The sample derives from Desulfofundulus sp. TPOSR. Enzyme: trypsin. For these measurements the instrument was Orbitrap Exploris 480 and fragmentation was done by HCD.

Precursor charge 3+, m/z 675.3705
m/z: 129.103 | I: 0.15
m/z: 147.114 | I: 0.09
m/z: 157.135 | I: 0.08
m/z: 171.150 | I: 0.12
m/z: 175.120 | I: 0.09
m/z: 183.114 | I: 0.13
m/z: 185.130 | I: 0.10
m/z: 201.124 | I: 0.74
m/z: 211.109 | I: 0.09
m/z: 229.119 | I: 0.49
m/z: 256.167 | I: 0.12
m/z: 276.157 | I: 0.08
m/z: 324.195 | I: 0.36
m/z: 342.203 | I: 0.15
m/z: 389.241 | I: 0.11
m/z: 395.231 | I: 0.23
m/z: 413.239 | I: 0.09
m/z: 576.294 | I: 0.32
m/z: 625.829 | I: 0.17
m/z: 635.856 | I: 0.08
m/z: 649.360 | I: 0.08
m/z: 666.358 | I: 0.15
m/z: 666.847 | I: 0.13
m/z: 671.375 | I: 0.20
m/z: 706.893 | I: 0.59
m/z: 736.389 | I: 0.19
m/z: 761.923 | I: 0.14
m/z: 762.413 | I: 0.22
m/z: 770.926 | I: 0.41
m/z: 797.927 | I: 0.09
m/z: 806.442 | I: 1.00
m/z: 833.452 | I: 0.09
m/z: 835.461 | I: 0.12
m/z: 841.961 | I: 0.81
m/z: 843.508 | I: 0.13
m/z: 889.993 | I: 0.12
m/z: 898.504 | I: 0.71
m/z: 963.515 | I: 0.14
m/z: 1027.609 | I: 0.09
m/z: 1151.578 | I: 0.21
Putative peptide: EVLAAQAANEGKPEKVIEK
Certainty: 90%
Alternatives: none close
Share of listed intensity explained: 79%
Labelled peaks:
ion	m/z
y_1-H2O	129.103
y_1	147.114
LA-CO internal	157.135
LA internal	185.130
a_2	201.124
b_2-H2O	211.109
b_2	229.119
LAA internal	256.167
y_2	276.157
b_3-H2O	324.195
b_3	342.203
y_3	389.241
b_4-H2O	395.231
b_4	413.239
y_11++	635.856
y_12++	671.375
y_13++	706.893
y_14-H2O++	761.923
y_14-NH3++	762.413
y_14++	770.926
y_15-NH3++	797.927
y_15++	806.442
y_16-NH3++	833.452
y_16++	841.961
y_17-NH3++	889.993
y_17++	898.504
y_9	1027.609